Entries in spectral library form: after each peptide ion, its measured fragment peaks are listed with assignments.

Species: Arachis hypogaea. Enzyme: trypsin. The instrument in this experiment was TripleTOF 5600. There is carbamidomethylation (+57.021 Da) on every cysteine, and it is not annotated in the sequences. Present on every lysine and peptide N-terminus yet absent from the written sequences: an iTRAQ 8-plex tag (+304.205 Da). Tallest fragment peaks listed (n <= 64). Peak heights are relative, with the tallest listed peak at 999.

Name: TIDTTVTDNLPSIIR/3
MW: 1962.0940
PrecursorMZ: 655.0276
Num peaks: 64
136.075 72
143.104 90
145.099 103
158.093 115 y1-NH3
167.082 179 int PS-H2O
173.129 89 int TV-CO
175.121 336 y1
185.092 245 int PS
189.090 89
199.071 89
201.125 120 int TV
201.177 94
201.186 145
207.083 477
219.195 102
229.118 69 int ID
271.178 119 y2-NH3
280.173 130
282.111 76
298.173 127
298.190 72
331.127 94 int TDN
362.231 81
388.244 222
388.259 162
406.258 315 b1
406.275 132
409.725 64
418.295 102
451.321 119
473.341 64
488.322 170 y4
491.348 97 a2
501.336 100 b2-H2O
519.347 218 b2
568.348 132 y5-NH3
585.365 999 y5
585.384 590
634.339 117
634.357 316
634.374 304 b3
698.455 118 y6
717.393 200
717.422 128 b4-H2O
735.422 119 b4
774.428 96
792.447 111
795.467 64 y7-NH3
800.427 84
800.457 161
808.473 102 a5
812.498 268 y7
812.519 174
818.447 259 b5-H2O
818.479 129
836.460 140 b5
917.536 87 b6-H2O
927.529 98 y8
935.541 68 b6
1011.530 63 y9-NH3
1028.566 421 y9
1028.596 149
1028.623 132
1127.631 81 y10
Match confidence: very high

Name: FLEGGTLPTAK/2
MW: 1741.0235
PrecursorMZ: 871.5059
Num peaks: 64
138.052 217
141.097 254
143.103 236
143.118 200
145.110 363
147.111 291
161.116 162
163.109 257
201.183 999
203.185 372
204.090 180
205.194 154
219.195 854
221.197 315
223.208 163
247.128 180
259.102 199
305.203 296
305.218 382
362.234 217
376.241 495
376.258 200
378.167 203
388.246 222
406.267 336
424.287 167 a1
451.312 856 y1
451.334 346
452.284 495 b1
489.331 218
490.337 337
602.408 241
636.332 162
666.411 166 a3
694.387 306
706.437 179
720.443 449 y4
731.421 148
797.397 186
839.961 290
840.475 162
841.449 178
891.485 269 b6-H2O
909.510 295 b6
916.531 360
987.545 149
1004.557 148 b7-H2O
1012.577 162
1022.595 181 b7
1023.569 294
1048.626 271 y8
1277.684 227
1290.775 288 y10
1291.674 149
1336.733 289
1336.806 291
1337.831 148
1436.804 313
1437.758 181
1437.835 582
1438.743 179
1438.807 560
1723.969 385
1742.917 771
Match confidence: high

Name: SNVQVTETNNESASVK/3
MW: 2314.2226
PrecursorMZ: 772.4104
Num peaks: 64
127.038 84
138.053 76
141.099 82
143.100 138
145.101 92
147.109 111
201.179 340
203.102 79
203.182 110
216.102 65
219.191 278
221.193 94
229.090 68
231.094 81
244.092 96 int NE
259.091 220
305.202 65
305.213 97 tag ion
313.108 71
314.131 86
330.143 69 int TNN
358.136 83 int NNE
374.227 114
392.247 160 b1
442.155 71
442.272 65
451.301 135
451.317 685 y1
451.332 208
467.247 63
488.263 114
506.274 365
506.291 542 b2
550.387 400 y2
577.351 174 a3
577.375 120
605.346 109
605.353 667 b3
605.381 151
606.341 66
622.381 94
637.426 469 y3
705.427 94
708.447 174 y4
708.472 130
733.398 66
733.401 999
733.426 365 b4
733.443 205
795.477 497 y5
795.514 136
816.447 76
832.472 806 b5
832.513 210
915.502 195 b6-H2O
933.515 136
933.527 145 b6
933.554 92
1038.568 98 y7
1062.542 116
1062.563 100
1062.583 158 b7
1163.617 92 b8
1277.684 92 b9
Match confidence: very high